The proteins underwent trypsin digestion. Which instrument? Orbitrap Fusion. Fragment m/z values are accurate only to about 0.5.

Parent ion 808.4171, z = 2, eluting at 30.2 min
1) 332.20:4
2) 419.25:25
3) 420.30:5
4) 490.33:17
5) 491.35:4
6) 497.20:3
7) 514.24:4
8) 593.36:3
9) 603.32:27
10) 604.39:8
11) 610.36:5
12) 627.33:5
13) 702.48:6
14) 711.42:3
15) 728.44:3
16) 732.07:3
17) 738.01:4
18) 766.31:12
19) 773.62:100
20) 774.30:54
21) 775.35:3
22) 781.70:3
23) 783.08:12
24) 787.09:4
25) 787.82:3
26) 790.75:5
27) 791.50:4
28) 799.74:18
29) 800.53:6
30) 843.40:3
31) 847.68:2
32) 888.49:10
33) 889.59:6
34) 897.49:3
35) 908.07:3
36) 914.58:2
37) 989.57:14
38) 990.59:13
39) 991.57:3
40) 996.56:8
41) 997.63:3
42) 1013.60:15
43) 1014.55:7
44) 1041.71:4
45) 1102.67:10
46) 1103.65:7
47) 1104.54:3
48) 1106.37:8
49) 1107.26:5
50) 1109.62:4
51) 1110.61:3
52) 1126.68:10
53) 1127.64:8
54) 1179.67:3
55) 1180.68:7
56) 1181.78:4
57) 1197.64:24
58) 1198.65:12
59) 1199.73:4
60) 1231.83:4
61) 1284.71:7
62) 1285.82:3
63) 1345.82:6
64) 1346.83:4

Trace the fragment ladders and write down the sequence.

The precursor has m/z 808.4171 and charge 2+, which gives a neutral mass of 1614.820 Da.

Take water plus a proton (19.018) as the start and read the y series from the C-terminus:
y 332.20: +313.18 = a stretch of undetermined residues
y 419.25: +87.05 = S
y 490.33: +71.08 = A
y 603.32: +112.99 = L/I
y 702.48: +99.16 = V
y 773.62: +71.14 = A
y 888.49: +114.87 = D
y 989.57: +101.08 = T
y 1102.67: +113.10 = L/I
y 1231.83: +129.16 = E
y 1345.82: +113.99 = N
Beyond the last y ion, up to the whole peptide (MH+): 270.01 = a gap that could be N + R

From the N-terminus, the b series, with one proton (1.007) as its origin:
b 514.24: +513.23 = a stretch of undetermined residues
b 627.33: +113.09 = L/I
b 728.44: +101.11 = T
b 843.40: +114.96 = D
b 914.58: +71.18 = A
b 1013.60: +99.02 = V
b 1126.68: +113.08 = L/I
b 1197.64: +70.96 = A
b 1284.71: +87.07 = S
Spacing between the final b ion and MH+ minus water: 313.11 = a stretch of undetermined residues

Combined: (270.01 Da)NELTDAVLAS(313.18 Da). These steps give only the mass of each gap. L = Leu or Ile.

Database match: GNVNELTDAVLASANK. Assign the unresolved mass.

GNV weighs 270.133, for the gap of 270.01.
ANK weighs 313.175, for the gap of 313.18.
Total: 1614.821 Da calculated, 1614.820 Da from the precursor.

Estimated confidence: high, 99%
Identified fragments:
773.62,y8
603.32,y6
419.25,y4
1197.64,b12
799.74,precursor-H2O^2+
490.33,y5
1013.60,b10
989.57,y10
1198.65,b12 isotope
1102.67,y11
888.49,y9
1126.68,b11
996.56,b10-NH3
604.39,y6 isotope
1127.64,b11 isotope
1284.71,b13
1014.55,b10 isotope
1103.65,y11 isotope
1180.68,b12-NH3
702.48,y7
1345.82,y13
889.59,y9 isotope
610.36,b6-NH3
420.30,y4 isotope
627.33,b6
1231.83,y12
491.35,y5 isotope
1346.83,y13 isotope
514.24,b5
1109.62,b11-NH3
1181.78,b12-NH3 isotope
332.20,y3
997.63,b10-NH3 isotope
728.44,b7
897.49,b9-NH3
1110.61,b11-NH3 isotope
711.42,b7-NH3
497.20,b5-NH3
1285.82,b13 isotope
843.40,b8
1179.67,b12-H2O
914.58,b9